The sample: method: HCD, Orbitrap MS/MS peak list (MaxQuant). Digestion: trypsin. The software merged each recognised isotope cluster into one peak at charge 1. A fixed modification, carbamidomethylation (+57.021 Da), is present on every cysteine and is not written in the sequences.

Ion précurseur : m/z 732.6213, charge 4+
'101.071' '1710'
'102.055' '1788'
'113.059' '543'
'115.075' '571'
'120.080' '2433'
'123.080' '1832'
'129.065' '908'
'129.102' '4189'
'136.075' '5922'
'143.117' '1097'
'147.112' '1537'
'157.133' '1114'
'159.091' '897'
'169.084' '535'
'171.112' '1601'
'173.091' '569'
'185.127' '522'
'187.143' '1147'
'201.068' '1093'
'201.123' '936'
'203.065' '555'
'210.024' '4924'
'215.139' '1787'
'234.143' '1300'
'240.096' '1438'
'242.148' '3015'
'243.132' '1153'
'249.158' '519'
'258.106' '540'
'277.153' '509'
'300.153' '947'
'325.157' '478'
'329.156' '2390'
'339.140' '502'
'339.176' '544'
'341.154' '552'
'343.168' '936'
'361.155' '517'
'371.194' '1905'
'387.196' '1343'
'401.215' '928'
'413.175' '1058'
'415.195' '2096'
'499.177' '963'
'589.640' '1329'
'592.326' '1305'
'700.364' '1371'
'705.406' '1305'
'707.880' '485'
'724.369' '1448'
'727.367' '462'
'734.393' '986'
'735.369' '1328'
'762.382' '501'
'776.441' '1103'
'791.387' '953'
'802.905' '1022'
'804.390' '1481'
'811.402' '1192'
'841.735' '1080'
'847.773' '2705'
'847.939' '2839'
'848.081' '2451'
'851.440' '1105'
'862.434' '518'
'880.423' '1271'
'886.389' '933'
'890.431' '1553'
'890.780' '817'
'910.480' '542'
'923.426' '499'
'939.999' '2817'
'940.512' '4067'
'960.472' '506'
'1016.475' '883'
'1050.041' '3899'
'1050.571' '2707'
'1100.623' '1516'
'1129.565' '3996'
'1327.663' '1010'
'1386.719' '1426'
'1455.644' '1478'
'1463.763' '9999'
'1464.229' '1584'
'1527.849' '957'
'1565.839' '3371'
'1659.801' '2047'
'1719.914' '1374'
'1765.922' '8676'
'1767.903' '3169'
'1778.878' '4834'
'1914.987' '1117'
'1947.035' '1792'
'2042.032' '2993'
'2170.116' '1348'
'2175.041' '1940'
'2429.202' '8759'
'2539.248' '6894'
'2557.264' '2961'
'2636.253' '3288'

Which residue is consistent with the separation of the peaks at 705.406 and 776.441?
The match is alanine (A): gap 71.035, residue mass 71.037.

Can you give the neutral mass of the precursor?
Computed: 2926.456 Da. Method: (m/z − 1.00728) × 4.

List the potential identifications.
AGLEQGSDAGYLAESQKFGELALTKESK 0.99

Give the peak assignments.
2429.202 -> y23, 1765.922 -> y16, 2539.248 -> y24-H2O, 136.075 -> imm. Y, 129.102 -> y1-H2O, 1050.041 -> y19²⁺, 1565.839 -> y14, 242.148 -> b3, 2042.032 -> y18, 2557.264 -> y24, 847.939 -> y15²⁺, 939.999 -> y17²⁺, 120.080 -> imm. F, 371.194 -> b4, 102.055 -> imm. E, 101.071 -> a2, 1464.229 -> precursor²⁺, 147.112 -> y1, 700.364 -> y19³⁺, 2170.116 -> y20, 592.326 -> y5, 705.406 -> y6, 234.143 -> y2, 776.441 -> y7, 791.387 -> y22³⁺, 300.153 -> int. GLE, 886.389 -> b10, 129.065 -> b2, 173.091 -> y3-H2O²⁺, 762.382 -> y21³⁺

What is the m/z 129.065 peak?
m/z 129.065 = b2; the first 2 residues (AG), charge 1+.

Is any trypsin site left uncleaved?
The enzyme failed to cut after K17 and K25, giving a count of 2.